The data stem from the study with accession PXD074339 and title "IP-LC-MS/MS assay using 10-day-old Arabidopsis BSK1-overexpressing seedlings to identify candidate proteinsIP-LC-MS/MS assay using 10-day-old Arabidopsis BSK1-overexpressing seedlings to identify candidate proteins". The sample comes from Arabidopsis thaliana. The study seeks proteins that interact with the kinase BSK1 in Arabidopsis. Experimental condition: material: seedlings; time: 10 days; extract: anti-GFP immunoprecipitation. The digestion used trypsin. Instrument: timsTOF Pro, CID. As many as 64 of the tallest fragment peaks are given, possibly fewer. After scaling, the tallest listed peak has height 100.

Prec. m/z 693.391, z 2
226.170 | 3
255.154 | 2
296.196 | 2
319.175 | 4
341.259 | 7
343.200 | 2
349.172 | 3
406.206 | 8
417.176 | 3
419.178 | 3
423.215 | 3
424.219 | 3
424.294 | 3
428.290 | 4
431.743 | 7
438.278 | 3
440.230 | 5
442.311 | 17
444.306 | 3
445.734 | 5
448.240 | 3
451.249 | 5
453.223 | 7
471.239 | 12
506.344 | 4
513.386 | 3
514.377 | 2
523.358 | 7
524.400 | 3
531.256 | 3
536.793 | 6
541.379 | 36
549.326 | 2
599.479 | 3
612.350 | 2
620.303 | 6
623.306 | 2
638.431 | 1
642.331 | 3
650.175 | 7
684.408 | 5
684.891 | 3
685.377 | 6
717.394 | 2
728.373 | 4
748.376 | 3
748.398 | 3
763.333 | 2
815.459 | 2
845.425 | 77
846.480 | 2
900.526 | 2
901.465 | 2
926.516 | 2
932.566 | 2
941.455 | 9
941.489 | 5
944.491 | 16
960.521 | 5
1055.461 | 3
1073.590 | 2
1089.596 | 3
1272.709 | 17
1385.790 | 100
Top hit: ISLKVPAGVDSGSR [high]
Modified residues: none | Theoretical neutral mass: 1384.7674 Da | Bonds covered: 8 of 13 | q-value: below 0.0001
Annotation: 319.175 = y3, 406.206 = y4, 620.303 = y6, 748.376 = y8, 845.425 = y9, 423.215 = y9++, 944.491 = y10, 536.793 = y11++, 1272.709 = y13, 442.311 = b4, 541.379 = b5, 638.431 = b6, 296.196 = b3-H2O, 424.294 = b4-H2O, 523.358 = b5-H2O, 684.891 = precursor-NH3++, 1385.790 = precursor, 341.259 = int(LKV), 428.290 = int(SLKV)